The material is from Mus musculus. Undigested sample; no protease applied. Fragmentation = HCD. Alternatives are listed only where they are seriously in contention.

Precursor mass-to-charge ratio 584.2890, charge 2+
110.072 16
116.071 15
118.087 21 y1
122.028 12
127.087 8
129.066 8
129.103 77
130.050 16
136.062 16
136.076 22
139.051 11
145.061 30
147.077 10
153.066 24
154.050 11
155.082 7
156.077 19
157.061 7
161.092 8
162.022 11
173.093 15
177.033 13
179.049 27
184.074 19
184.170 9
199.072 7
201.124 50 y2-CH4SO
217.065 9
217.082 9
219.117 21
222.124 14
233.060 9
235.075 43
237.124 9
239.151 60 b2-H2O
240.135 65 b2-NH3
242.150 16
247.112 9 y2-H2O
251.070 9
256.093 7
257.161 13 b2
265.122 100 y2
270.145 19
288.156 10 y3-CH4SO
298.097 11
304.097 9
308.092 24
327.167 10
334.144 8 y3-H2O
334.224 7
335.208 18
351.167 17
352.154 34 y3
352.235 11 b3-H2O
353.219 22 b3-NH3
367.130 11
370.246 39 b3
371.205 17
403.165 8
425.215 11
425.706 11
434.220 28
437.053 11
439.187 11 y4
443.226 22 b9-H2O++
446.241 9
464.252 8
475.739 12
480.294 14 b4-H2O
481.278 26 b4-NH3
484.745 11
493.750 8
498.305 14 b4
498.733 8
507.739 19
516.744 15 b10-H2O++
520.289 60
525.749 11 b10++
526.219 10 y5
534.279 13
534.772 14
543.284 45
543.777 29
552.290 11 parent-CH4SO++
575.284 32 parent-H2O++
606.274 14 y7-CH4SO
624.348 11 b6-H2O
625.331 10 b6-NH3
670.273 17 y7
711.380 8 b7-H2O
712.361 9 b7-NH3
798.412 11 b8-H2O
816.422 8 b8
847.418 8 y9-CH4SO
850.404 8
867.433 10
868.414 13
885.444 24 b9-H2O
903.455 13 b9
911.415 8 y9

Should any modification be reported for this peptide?
Yes, report oxidation on M10.

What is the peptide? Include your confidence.
1) QKLQGSSSSM[+15.9949]V 99%

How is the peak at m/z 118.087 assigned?
Peak m/z 118.087 -> y1: the last residue (V), charge 1+.

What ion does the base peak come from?
The identity of the m/z 265.122 peak is y2: the last 2 residues (MV), charge 1+.

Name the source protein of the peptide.
Vesicle transport protein GOT1A (Golt1a, Q9DCQ3), residues 123 to 133.